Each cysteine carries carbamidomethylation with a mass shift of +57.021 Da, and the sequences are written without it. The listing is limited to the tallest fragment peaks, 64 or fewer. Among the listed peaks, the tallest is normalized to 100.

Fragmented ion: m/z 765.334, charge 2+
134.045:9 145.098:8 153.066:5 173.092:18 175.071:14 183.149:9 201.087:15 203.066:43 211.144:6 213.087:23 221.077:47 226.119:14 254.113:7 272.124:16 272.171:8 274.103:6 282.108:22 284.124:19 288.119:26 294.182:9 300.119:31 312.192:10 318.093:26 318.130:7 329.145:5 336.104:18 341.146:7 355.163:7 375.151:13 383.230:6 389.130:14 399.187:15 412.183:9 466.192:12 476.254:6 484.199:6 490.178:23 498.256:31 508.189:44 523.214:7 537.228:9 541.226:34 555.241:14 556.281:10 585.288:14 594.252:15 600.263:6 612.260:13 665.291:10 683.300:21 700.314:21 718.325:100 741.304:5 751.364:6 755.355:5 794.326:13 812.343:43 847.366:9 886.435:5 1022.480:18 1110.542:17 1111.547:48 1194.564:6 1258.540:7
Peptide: EAAPDAGAEPITADSD
Probability: 0.99
Molecular formula: C62H96N16O29
Protein: Cell cycle and apoptosis regulator protein 2 (CCAR2, Q8N163)
Organism: Homo sapiens
Order not shown by the fragments: E1-A2, P4-D5, P10-I11, T12-A13
Ion assignments: y1 = 134.045, y2 = 221.077, y3 = 336.104, y5 = 508.189, y7 = 718.325, y8 = 847.366, y13 = 1258.540, b2 = 201.087, b3 = 272.124, b5 = 484.199, b6 = 555.241, b7 = 612.260, b8 = 683.300, b9 = 812.343, b11 = 1022.480, b13 = 1194.564, y2-18 = 203.066, y3-18 = 318.093, y4-18 = 389.130, y5-18 = 490.178, y7-18 = 700.314, b3-18 = 254.113, b5-18 = 466.192, b6-18 = 537.228, b7-18 = 594.252, b8-18 = 665.291, b9-18 = 794.326, a2 = 173.092, int PI-28 = 183.149, int PI = 211.144, int PD = 213.087, int ADS = 274.103, int APD = 284.124, int TAD = 288.119, int PIT-18 = 294.182, int PIT = 312.192, int AGAE = 329.145, int PDAG = 341.146, int AAPD = 355.163, int TADS = 375.151, int PITA = 383.230, int PDAGA = 412.183, int PITAD = 498.256, int PDAGAE = 541.226, int PITADS = 585.288

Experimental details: Sampled organism(s): Homo sapiens. Fragmentation method: HCD.